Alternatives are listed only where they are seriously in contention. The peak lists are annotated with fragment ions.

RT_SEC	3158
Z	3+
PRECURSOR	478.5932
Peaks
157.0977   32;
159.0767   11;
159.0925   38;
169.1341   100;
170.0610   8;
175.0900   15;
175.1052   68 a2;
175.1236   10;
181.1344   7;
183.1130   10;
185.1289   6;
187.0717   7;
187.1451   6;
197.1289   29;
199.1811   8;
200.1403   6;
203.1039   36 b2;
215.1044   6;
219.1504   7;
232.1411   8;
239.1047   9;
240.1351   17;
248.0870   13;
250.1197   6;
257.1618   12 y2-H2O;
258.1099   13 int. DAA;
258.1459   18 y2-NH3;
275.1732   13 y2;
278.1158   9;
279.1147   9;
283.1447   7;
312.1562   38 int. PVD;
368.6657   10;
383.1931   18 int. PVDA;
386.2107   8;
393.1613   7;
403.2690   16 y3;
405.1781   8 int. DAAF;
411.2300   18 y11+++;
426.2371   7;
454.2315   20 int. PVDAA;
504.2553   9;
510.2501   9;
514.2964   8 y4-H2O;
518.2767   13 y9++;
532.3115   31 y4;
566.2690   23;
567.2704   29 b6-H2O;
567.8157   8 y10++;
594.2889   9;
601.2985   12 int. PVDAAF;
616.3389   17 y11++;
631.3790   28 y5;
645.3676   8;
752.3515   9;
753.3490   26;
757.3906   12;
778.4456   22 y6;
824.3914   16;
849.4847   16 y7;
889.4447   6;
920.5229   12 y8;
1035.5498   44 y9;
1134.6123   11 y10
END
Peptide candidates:
1. TTPVDAAFVEKQK (99%)
Formula: C64H104N16O21 | Mass error: +1.1 ppm | Share of listed intensity explained: 49% | Bond coverage: 10 of 12 | Order not shown by the fragments: Q12-K13

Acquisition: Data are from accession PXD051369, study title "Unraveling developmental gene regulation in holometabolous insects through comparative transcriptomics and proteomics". Species sampled: Bombyx mori. Proteolytic enzyme: trypsin. Instrument = Orbitrap Exploris 480; fragmentation = HCD.